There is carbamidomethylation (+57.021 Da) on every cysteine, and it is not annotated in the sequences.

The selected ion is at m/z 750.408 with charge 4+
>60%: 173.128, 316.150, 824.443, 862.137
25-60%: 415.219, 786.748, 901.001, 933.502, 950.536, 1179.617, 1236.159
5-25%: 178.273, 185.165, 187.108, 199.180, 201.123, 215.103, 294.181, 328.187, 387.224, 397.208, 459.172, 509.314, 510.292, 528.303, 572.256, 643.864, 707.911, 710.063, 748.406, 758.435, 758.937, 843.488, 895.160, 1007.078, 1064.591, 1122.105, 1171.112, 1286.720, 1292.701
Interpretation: SIDVILDDDLVDK[Acetyl]TKPGDRVNVVGVFK
Est. probability: 90%
PTMs: acetylation on K13
Chemical formula: C133H220N34O44
Monoisotopic mass: 2997.6023 Da
Matched intensity: 97%
Neutral mass: 2997.603 Da
Order taken from the database: S1-I2, P16-D18, R19-V25, F26-K27
Explained peaks:
ion	m/z
y(2)+	294.181
y(9)++	509.314
y(12)+	1286.720
y(12)++	643.864
y(13)++	707.911
y(14)++	758.435
y(15)++	843.488
y(16)++	901.001
y(17)++	950.536
y(18)++	1007.078
y(19)++	1064.591
y(19)+++	710.063
y(20)++	1122.105
y(20)+++	748.406
y(21)++	1179.617
y(21)+++	786.748
y(22)++	1236.159
y(22)+++	824.443
y(23)++	1292.701
y(23)+++	862.137
y(24)+++	895.160
y(25)+++	933.502
b(2)+	201.123
b(3)+	316.150
b(4)+	415.219
b(5)+	528.303
y(21)-NH3++	1171.112
b(4)-H2O+	397.208
b(5)-H2O+	510.292
a(2)+	173.128
a(4)+	387.224
int. DV-CO	187.108
int. DV	215.103
int. IDV	328.187
int. LDDD	459.172
y(14)++ M+1	758.937

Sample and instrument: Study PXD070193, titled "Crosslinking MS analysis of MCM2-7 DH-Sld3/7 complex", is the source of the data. Sample organism: Saccharomyces cerevisiae. Crosslinking mass spectrometry was used to check the 3D organisation of the phosphorylated MCM2-7 double hexamer bound to Sld3-Sld7, especially the flexible Sld3/7 regions, in support of cryo-EM models. A single BS3-crosslinked preparation was digested and fractionated by size exclusion chromatography, and each fraction was analysed by LC-MS/MS, with some fractions injected twice. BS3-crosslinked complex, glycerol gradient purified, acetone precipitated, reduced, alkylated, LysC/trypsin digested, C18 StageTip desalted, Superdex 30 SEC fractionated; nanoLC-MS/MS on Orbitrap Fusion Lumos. Peptides were generated by digestion with trypsin. Instrument | Orbitrap Fusion Lumos.